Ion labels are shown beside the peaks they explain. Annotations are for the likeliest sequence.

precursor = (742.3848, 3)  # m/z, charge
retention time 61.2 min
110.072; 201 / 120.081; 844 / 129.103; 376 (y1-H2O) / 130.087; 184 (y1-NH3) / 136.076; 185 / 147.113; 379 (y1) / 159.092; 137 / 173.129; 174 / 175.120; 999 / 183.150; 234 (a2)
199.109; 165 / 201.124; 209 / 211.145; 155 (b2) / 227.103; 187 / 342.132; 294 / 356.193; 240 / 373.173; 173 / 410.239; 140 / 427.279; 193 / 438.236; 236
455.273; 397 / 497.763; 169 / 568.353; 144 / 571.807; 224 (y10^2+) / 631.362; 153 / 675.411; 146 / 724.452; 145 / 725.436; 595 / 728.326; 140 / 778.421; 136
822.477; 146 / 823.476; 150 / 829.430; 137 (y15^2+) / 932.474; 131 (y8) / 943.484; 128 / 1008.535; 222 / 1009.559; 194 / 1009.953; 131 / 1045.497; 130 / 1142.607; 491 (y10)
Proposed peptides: {"IPDEIMAALEPIKDNEEAVK": "probable"}
Mods: none | Backbone bonds with an ion: 5 of 19 | Measured neutral mass: 2224.133 Da | Order not fixed by the main ion series: I1-P2, D3-I5, M6-E10, P11-I12, K13-V19

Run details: The protease here was trypsin. Fragmentation by HCD.